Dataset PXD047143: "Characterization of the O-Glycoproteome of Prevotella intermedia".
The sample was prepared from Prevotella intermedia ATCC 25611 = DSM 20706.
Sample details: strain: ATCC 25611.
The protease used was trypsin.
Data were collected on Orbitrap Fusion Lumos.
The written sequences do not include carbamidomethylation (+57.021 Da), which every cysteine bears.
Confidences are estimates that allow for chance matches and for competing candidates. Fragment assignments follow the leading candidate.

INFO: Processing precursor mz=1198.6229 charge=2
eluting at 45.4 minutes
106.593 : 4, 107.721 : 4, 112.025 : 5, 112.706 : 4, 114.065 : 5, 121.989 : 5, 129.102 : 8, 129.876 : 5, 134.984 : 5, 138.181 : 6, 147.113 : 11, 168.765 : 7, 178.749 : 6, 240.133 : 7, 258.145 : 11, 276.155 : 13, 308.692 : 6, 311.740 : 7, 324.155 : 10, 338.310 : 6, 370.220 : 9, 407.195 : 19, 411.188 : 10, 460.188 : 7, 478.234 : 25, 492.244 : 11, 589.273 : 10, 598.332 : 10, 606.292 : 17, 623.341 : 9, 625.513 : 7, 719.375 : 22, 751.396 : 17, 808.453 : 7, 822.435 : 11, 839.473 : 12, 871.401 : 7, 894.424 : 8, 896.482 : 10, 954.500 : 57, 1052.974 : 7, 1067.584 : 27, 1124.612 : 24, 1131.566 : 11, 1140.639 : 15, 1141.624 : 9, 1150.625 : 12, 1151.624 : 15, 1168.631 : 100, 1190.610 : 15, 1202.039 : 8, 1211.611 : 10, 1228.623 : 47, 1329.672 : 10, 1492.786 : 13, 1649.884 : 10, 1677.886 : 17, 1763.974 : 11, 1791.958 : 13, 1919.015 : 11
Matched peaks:
129.102 y1-H2O
147.113 y1
258.145 y2-H2O
276.155 y2
324.155 int(PPE)
370.220 b3
407.195 y3
411.188 int(PPES)
460.188 int(QAME)
478.234 y4
598.332 b5
606.292 y5
623.341 int(PPESVL)
719.375 y6
839.473 b7
954.500 b8
1067.584 b9
1131.566 y10
1140.639 a10
1150.625 b10-H2O
1151.624 b10-H2O isotope
1168.631 b10
1228.623 y11
1329.672 y12
1649.884 a15
1677.886 b15
1919.015 b17
Candidate sequences:
1) VNRVELQDITPPESVLQAMEK (99%)
Formula: C103H174N28O35S
Mass error: -4.4 ppm
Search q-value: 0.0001
Observed mass: 2395.231 Da
Order not fixed by the main ion series: V1-R3, V4-E5, L6-Q7, P12-V15